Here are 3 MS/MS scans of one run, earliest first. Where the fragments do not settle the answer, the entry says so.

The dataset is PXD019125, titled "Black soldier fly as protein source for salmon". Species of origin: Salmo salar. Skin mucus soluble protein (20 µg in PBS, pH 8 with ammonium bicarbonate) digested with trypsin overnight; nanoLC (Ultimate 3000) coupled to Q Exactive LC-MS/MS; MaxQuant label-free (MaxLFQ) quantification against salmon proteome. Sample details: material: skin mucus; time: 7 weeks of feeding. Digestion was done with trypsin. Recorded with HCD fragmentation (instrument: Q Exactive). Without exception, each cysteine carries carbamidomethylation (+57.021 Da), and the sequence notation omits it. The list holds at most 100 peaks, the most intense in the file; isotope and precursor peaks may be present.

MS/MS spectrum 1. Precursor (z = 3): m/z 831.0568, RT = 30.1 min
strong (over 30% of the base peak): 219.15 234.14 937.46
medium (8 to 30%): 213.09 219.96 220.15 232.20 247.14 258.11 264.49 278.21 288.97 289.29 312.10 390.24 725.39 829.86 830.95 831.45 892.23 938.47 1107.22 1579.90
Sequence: FVQEAQAGAHSQGGWPDTAYGVSK
Probability correct: 0.60
Other possibilities: none of these, 0.40
Observed mass: 2490.149 Da
Annotated peaks: y2 +SK = 234.14 | y4 +GV = 390.24 | y7 +TAY = 725.39 | y9 +PD = 937.46 | b2 +FV = 247.14 | a2 = 219.15 | internal PD = 213.09 | internal QE = 258.11 | a2 M+1 = 220.15 | y9 M+1 = 938.47

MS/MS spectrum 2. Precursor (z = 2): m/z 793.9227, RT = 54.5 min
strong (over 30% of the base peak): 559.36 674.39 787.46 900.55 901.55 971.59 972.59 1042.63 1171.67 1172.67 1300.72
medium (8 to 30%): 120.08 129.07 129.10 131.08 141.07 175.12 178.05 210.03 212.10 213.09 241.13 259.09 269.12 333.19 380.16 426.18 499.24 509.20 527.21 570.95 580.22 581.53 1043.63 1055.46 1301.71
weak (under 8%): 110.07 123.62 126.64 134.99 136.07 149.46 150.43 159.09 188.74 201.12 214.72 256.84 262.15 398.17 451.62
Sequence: GAGTEEAALIDILASR
Probability correct: 0.99
Modifications: none; Calculated monoisotopic mass: 1585.8312 Da; From protein: Annexin (anxa4, A0A1S3L6C5); Observed mass: 1585.831 Da
Annotated peaks: y1 +R = 175.12 | y2 +S = 262.15 | y3 +A = 333.19 | y5 +IL = 559.36 | y6 +D = 674.39 | y7 +I = 787.46 | y8 +L = 900.55 | y9 +A = 971.59 | y10 +A = 1042.63 | y11 +E = 1171.67 | b2 +GA = 129.07 | b4-H2O = 269.12 | b5-H2O = 398.17 | b6-H2O = 527.21 | internal EE = 259.09 | y8 M+1 = 901.55 | y9 M+1 = 972.59 | y10 M+1 = 1043.63 | y11 M+1 = 1172.67

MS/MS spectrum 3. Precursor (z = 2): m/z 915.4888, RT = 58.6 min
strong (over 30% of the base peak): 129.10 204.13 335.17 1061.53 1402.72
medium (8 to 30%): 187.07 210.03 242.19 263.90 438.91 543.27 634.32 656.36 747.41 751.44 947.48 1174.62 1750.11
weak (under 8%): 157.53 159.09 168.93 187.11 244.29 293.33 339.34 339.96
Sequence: GELKDLLNAELGEIMGK
Probability correct: 0.99
Modifications: none; Calculated monoisotopic mass: 1828.9605 Da; From protein: Protein S100 (S10I, B5XFM7); Observed mass: 1828.963 Da
Annotated peaks: y2 +GK = 204.13 | y3 +M = 335.17 | y6 +GEI = 634.32 | y7 +L = 747.41 | y9 +AE = 947.48 | y10 +N = 1061.53 | y11 +L = 1174.62 | y13 +DL = 1402.72 | b2 +GE = 187.07 | b5 +LKD = 543.27 | b6 +L = 656.36 | y1-H2O = 129.10 | y2-NH3 = 187.11 | b7-H2O = 751.44 | internal LK = 242.19